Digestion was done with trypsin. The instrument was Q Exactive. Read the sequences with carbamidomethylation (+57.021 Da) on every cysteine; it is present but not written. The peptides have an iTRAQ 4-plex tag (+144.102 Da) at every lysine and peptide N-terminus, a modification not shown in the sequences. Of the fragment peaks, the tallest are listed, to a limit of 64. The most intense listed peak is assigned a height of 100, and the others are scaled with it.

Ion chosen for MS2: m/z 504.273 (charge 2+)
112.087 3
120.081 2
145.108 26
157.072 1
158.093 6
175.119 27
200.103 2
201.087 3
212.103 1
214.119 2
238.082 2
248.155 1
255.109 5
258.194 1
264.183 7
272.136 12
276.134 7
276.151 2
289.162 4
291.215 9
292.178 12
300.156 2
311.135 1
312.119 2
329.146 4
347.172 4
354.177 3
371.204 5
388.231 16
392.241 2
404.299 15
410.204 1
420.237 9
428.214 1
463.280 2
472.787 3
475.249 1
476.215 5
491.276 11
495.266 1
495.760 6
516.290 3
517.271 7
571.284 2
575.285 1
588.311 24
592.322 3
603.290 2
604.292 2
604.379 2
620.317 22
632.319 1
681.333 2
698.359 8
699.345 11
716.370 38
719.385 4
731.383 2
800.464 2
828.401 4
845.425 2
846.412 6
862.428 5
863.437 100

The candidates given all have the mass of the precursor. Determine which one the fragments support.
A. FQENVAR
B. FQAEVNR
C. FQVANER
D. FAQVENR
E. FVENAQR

Answer: B
Looking at matched b and y ions, we get 5 for A, 11 for B, 5 for C, 7 for D and 3 for E.

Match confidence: very strong, 99%
What each peak is: 716.370 (y6), 175.119 (y1), 145.108 (cleaved tag), 588.311 (y5), 620.317 (b4), 388.231 (y3), 272.136 (y2-NH3), 292.178 (b1), 699.345 (y6-NH3), 491.276 (b3), 420.237 (b2), 698.359 (y6-H2O), 517.271 (y4), 264.183 (a1), 495.760 (precursor-NH3^2), 158.093 (y1-NH3), 371.204 (y3-NH3), 329.146 (internal-QAE), 289.162 (y2), 719.385 (b5), 112.087 (imm(R-NH3)), 592.322 (a4), 201.087 (internal-AE), 571.284 (y5-NH3), 392.241 (a2), 200.103 (internal-QA), 120.081 (imm(F)), 300.156 (internal-AEV), 214.119 (internal-VN), 463.280 (a3), 603.290 (b4-NH3), 495.266 (precursor-H2O^2), 428.214 (internal-QAEV), 311.135 (internal-QAE-H2O)